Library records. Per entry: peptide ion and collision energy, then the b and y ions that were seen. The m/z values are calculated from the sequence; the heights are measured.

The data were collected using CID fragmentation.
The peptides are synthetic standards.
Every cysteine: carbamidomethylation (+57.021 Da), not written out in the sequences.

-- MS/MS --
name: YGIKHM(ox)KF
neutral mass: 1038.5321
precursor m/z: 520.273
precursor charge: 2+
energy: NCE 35
#	ProductMz	Int.	label
1	437.734	100	b7(2+)
2	578.276	19	y4
3	438.742	12	y7(2+)
4	441.217	10	y3
5	706.370	9	y5
6	746.365	7	b6
7	294.181	6	y2
8	410.231	6	y6(2+)
9	462.271	6	b4
10	221.092	4	b2
11	334.176	4	b3
12	373.686	3	b6(2+)
13	599.330	3	b5
14	289.641	1	y4(2+)
15	819.455	1	y6

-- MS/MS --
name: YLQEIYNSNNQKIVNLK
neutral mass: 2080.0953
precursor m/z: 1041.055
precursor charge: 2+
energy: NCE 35
#	ProductMz	Int.	label
1	1434.770	100	y12
2	1271.707	69	y11
3	902.981	43	y15(2+)
4	1157.664	41	y10
5	473.308	33	y4
6	1608.802	30	b13
7	1707.870	28	b14
8	534.256	25	b4
9	968.002	24	b16(2+)
10	586.392	23	y5
11	959.523	23	y16(2+)
12	838.952	22	y14(2+)
13	374.240	19	y3
14	647.340	19	b5
15	774.431	19	y13(2+)
16	1070.632	18	y9
17	714.487	17	y6
18	1547.854	17	y13
19	956.589	15	y8
20	810.403	14	b6
21	924.446	11	b7
22	405.213	10	b3
23	1011.478	10	b8
24	717.889	9	y12(2+)
25	842.546	9	y7
26	1676.897	9	y14
27	1125.521	8	b9
28	1367.623	8	b11
29	1495.718	8	b12
30	911.460	6	b15(2+)
31	1239.564	6	b10
32	1821.913	6	b15
33	804.904	5	b13(2+)
34	854.439	4	b14(2+)
35	636.357	3	y11(2+)
36	748.362	3	b12(2+)
37	1804.955	2	y15
38	579.336	1	y10(2+)
39	1934.997	1	b16

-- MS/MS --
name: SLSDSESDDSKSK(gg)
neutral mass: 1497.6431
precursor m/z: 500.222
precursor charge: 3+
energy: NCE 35
#	ProductMz	Int.	label
1	649.771	100	y11(2+)
2	201.123	8	b2
3	606.255	5	y10(2+)
4	548.741	3	y9(2+)
5	563.315	3	y4
6	678.342	3	y5
7	339.674	2	y5(2+)
8	348.188	2	y2
9	440.704	2	y7(2+)
10	476.283	2	y3
11	619.257	2	b6
12	282.161	1	y4(2+)
13	397.188	1	y6(2+)
14	490.214	1	b5
15	576.239	1	b11(2+)

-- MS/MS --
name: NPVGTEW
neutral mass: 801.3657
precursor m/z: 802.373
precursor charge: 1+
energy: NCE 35
#	ProductMz	Int.	label
1	598.283	100	b6
2	688.330	40	y6
3	469.241	20	b5
4	311.171	19	b3
5	591.277	17	y5
6	492.209	13	y4
7	368.193	8	b4
8	334.140	3	y2
9	435.187	3	y3

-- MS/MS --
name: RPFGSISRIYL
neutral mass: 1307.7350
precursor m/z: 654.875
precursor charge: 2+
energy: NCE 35
#	ProductMz	Int.	label
1	1152.641	100	y10
2	589.327	93	b10(2+)
3	451.254	82	b8(2+)
4	908.520	29	y8
5	295.165	25	y2
6	507.796	25	b9(2+)
7	1055.588	21	y9
8	545.283	18	b5
9	576.824	18	y10(2+)
10	658.367	14	b6
11	745.399	14	b7
12	426.253	11	y7(2+)
13	254.161	7	b2
14	373.203	7	b7(2+)
15	408.249	7	y3
16	564.350	7	y4
17	764.466	7	y6
18	851.499	7	y7
19	401.230	4	b3
20	458.251	4	b4

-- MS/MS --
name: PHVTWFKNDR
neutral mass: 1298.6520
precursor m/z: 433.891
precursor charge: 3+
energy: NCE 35
#	ProductMz	Int.	label
1	533.277	100	y8(2+)
2	601.807	91	y9(2+)
3	235.119	63	b2
4	404.189	29	y3
5	483.743	28	y7(2+)
6	563.277	26	b9(2+)
7	532.284	24	y4
8	175.119	13	y1
9	340.180	11	y5(2+)
10	679.352	9	y5
11	334.187	8	b3
12	621.314	8	b5
13	768.383	6	b6
14	290.146	4	y2
15	966.479	4	y7
16	266.646	3	y4(2+)
17	505.764	3	b8(2+)
18	865.432	3	y6
19	311.161	2	b5(2+)
20	384.695	2	b6(2+)